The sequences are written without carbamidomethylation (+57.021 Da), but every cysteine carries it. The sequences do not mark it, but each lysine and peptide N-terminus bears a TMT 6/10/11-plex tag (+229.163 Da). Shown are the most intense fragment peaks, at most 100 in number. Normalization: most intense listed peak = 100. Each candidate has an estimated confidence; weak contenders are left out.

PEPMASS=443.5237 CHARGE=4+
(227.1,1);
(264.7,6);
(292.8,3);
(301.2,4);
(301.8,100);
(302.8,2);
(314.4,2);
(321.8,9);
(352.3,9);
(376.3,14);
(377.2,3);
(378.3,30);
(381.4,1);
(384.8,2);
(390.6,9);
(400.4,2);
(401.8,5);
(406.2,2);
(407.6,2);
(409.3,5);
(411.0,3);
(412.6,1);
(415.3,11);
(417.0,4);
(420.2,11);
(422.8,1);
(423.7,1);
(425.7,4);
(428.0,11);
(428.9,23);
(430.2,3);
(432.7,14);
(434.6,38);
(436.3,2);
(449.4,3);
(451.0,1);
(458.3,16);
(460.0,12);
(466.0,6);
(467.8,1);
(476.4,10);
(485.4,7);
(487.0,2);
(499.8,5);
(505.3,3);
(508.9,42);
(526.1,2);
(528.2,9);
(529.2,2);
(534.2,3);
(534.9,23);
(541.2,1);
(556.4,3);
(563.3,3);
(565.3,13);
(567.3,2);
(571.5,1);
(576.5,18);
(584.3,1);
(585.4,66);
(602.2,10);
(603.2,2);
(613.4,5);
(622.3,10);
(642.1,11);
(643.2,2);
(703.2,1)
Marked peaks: 376.3 -> y1 | 505.3 -> y2 | 602.2 -> y3 | 301.8 -> y3++ | 352.3 -> y4++ | 458.3 -> y6++ | 508.9 -> y7++ | 565.3 -> y8++ | 622.3 -> y9++ | 528.2 -> b4 | 642.1 -> b5 | 378.3 -> b6++ | 534.9 -> b9++ | 585.4 -> b10++ | 476.4 -> b8-H2O++ | 576.5 -> b10-H2O++ | 428.9 -> b7++ or b3 | 377.2 -> y1 13C | 529.2 -> b4 13C | 603.2 -> y3 13C | 643.2 -> b5 13C
Best candidate: GAAVNLTLVTPEK (confident)
Mass error: +0.0 ppm | Intensity explained: 65% | Bond coverage: 8 of 12 | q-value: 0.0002 | Measured neutral mass: 1770.066 Da | Stretches of unproven order: G1-V4, L8-V9

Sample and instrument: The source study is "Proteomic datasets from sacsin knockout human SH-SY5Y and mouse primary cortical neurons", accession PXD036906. The sample was taken from Mus musculus. Peptides were generated by digestion with trypsin. Fragmented using CID. Low-resolution MS/MS; allow 0.5 m/z on fragment masses.